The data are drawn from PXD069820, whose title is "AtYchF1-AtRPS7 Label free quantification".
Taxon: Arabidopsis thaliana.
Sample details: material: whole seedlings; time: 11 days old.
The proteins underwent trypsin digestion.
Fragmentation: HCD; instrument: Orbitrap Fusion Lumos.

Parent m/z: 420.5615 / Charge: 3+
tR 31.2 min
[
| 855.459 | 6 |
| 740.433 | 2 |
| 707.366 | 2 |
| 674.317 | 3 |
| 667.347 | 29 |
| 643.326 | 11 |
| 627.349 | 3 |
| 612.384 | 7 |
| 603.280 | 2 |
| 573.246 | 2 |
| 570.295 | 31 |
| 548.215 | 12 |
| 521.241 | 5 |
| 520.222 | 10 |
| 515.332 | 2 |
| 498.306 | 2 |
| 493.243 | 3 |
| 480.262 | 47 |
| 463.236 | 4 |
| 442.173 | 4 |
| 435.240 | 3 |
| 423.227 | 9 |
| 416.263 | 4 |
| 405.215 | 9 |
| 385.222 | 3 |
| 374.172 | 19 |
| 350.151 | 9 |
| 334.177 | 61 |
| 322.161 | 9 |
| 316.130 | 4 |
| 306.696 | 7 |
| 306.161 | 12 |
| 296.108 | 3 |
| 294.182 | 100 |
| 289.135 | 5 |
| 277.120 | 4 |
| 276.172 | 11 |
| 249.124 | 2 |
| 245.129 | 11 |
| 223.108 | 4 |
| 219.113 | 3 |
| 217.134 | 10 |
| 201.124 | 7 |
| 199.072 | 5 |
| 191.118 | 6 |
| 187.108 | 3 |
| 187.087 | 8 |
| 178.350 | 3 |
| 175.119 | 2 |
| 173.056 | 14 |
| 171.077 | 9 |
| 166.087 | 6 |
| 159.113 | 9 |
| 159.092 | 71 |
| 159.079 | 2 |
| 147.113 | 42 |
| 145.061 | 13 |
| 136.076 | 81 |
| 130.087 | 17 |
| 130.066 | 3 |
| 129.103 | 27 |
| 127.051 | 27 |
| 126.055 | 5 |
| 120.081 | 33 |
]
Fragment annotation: 147.113 y1 +K, 385.222 y3 +HT, 498.306 y4 +L, 627.349 y5 +E, 740.433 y6 +L, 855.459 y7 +D, 219.113 b2 +FA, 405.215 b4 +SV, 129.103 y1-H2O, 130.087 y1-NH3, 191.118 a2, 120.081 imm. F
Ranked matches:
  FASVDLELHTK (probable)
PTMs: none; Bonds covered: 7 of 10; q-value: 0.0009; Neutral mass: 1258.663 Da; Residues the ladder does not order: F1-A2, S3-V4, H9-T10